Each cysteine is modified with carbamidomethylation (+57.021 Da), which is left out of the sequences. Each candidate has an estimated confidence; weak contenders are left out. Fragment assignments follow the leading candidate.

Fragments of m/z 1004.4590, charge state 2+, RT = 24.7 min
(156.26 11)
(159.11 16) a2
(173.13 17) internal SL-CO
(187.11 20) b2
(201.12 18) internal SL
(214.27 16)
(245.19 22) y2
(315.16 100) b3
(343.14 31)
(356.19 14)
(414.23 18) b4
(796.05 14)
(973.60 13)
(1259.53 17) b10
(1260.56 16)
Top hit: SVQVQCEQNWGSLCSIL [90%]
Matched intensity: 66%; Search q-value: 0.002; Observed mass: 2006.903 Da; Cleavage: one end was not made by the enzyme; Residues the ladder does not order: S1-V2, Q5-W10, G11-S15

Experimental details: For digestion, chymotrypsin was used. Data were collected with HCD fragmentation on Q Exactive.